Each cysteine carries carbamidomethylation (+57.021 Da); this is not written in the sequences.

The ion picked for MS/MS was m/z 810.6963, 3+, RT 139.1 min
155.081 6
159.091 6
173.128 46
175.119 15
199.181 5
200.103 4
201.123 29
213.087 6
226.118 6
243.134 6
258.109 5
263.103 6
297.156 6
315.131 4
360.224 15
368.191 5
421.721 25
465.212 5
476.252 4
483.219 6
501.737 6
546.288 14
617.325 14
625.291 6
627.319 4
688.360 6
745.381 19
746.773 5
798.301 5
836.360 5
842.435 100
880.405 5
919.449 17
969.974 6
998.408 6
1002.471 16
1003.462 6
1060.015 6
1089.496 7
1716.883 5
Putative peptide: TVFDAADDYLETSCPGAAADAAAK
Assignment confidence: strong
Chemical formula: C103H156N26O40S
Mass error: -0.9 ppm
Bonds covered: 10 of 23
Precursor neutral mass: 2429.067 Da
What each peak is: 155.081 (PG internal), 173.128 (a2), 200.103 (GAA internal), 201.123 (b2), 226.118 (PGA internal), 243.134 (LE internal), 258.109 (DAA internal), 263.103 (FD internal), 297.156 (PGAA internal), 360.224 (y4), 368.191 (PGAAA internal), 421.721 (y10(2+)), 483.219 (PGAAAD internal), 501.737 (y11(2+)), 546.288 (y6), 617.325 (y7), 688.360 (y8), 745.381 (y9), 842.435 (y10), 998.408 (b9), 1002.471 (y11), 1089.496 (y12)

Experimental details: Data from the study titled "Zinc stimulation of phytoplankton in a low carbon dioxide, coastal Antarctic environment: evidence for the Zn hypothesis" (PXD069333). Peptides were produced with trypsin as the protease. MS instrument: Orbitrap Fusion.